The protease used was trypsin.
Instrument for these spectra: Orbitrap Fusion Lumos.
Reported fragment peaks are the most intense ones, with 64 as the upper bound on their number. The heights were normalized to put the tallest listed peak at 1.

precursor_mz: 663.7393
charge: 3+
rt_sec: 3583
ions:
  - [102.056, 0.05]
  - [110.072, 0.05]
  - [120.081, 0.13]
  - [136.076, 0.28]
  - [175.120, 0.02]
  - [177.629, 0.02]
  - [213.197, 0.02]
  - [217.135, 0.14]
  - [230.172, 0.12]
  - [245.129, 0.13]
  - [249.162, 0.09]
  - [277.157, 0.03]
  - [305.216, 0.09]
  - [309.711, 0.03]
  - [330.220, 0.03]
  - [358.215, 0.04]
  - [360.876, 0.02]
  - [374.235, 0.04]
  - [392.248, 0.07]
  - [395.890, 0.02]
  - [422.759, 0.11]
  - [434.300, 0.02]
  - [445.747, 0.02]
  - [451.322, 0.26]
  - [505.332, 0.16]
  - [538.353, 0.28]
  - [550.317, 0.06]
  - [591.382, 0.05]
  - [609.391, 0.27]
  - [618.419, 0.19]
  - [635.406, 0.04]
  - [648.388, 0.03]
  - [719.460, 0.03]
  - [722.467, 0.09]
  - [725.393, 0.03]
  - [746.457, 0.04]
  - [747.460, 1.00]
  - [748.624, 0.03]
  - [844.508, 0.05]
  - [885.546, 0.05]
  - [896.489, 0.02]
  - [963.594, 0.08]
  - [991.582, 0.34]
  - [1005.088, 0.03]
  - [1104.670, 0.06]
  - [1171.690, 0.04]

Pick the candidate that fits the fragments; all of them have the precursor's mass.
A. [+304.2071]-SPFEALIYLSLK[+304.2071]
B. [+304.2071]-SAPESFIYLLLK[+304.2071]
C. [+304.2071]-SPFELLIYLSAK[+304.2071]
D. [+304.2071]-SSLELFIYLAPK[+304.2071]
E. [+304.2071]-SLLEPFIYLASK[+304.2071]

Answer: E, [+304.2071]-SLLEPFIYLASK[+304.2071].

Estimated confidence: 99%
Peak assignments:
* 451.322 = y1+
* 538.353 = y2+
* 609.391 = y3+
* 885.546 = y5+
* 392.248 = b1+
* 505.332 = b2+
* 618.419 = b3+
* 747.460 = b4+
* 844.508 = b5+
* 991.582 = b6+
* 1104.670 = b7+
* 591.382 = y3-H2O+
* 719.460 = a4+
* 963.594 = a6+
* 217.135 = int PF-CO
* 245.129 = int PF
* 249.162 = int IY-CO
* 277.157 = int IY
* 358.215 = int PFI
* 102.056 = immonium E
* 120.081 = immonium F
* 136.076 = immonium Y
* 305.216 = intact tag